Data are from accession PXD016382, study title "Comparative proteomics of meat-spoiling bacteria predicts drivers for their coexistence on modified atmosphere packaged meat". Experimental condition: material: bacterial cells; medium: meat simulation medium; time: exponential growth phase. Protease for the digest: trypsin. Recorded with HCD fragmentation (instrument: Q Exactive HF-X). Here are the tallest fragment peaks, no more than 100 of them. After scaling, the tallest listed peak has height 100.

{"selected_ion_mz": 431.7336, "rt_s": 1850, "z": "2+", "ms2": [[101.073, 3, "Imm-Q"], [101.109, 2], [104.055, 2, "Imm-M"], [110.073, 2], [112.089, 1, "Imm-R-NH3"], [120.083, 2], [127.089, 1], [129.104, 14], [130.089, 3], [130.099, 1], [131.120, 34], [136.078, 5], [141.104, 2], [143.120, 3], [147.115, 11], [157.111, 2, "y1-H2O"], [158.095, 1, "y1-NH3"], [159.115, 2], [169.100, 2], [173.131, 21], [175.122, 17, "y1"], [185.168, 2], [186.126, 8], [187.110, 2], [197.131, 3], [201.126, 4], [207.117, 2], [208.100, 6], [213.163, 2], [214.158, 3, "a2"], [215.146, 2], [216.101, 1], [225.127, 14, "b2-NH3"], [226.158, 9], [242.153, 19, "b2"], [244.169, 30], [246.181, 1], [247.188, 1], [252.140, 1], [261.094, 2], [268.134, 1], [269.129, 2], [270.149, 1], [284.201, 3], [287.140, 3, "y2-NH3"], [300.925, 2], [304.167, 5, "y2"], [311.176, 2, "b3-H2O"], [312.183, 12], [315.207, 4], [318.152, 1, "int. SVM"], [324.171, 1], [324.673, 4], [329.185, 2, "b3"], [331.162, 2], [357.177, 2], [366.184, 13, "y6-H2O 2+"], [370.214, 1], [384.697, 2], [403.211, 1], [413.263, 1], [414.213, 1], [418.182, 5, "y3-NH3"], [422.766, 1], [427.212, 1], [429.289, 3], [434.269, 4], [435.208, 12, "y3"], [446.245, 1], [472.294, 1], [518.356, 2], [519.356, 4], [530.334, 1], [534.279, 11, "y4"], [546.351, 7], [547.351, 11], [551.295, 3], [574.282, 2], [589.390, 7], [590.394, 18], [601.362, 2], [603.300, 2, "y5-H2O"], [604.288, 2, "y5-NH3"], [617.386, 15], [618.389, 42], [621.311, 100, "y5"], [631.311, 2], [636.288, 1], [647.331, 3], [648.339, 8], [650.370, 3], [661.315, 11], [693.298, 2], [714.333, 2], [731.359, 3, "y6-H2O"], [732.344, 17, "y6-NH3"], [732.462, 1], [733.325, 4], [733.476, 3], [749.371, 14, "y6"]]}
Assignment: LQSVMER
Reliability: very high, 99%
Elemental formula: C35H63N11O12S | Precursor error: +17.2 ppm | Share of listed intensity explained: 40% | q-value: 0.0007